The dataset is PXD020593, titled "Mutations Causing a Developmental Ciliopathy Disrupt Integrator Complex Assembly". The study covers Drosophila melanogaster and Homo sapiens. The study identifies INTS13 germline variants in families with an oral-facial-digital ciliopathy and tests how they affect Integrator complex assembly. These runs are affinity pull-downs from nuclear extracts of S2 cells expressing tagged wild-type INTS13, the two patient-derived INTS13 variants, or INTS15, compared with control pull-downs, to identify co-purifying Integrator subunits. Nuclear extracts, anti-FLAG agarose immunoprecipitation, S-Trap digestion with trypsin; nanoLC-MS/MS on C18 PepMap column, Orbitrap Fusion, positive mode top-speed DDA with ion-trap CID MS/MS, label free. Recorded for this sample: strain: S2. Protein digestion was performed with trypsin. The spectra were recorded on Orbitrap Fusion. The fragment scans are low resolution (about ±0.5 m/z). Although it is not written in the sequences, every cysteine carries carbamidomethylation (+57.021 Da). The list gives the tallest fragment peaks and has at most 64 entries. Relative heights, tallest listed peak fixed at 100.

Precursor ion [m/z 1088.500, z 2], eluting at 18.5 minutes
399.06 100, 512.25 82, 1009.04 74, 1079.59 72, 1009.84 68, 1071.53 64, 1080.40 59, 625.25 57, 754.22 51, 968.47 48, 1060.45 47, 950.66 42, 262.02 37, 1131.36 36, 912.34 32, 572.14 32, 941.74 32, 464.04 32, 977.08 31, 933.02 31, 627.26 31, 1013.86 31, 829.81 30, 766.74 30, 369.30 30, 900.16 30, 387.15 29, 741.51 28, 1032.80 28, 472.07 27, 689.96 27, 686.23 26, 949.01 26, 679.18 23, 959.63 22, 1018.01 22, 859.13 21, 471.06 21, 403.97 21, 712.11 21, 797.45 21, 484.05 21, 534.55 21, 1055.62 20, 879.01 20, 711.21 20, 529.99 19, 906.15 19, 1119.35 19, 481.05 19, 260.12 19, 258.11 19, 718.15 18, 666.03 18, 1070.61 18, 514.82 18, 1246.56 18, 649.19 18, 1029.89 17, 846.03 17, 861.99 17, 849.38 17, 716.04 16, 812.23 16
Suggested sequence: EEQNANSSANYDVEILHSR
Certainty: 0.99
Alternative assignments: n/a
Modifications: none
Theoretical neutral mass: 2174.9829 Da
Backbone bonds with an ion: 11 of 18
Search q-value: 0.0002
Precursor neutral mass: 2174.985 Da
Stretches of unproven order: N4-A5, S7-N10, D12-V13, S18-R19
Fragment ions: 399.06 y3 | 512.25 y4 | 1079.59 parent-H2O^2+ | 625.25 y5 | 754.22 y6 | 968.47 y8 | 262.02 y2 | 1131.36 y9 | 572.14 b5 | 387.15 b3 | 686.23 b6 | 959.63 y17^2+ | 484.05 b4-NH3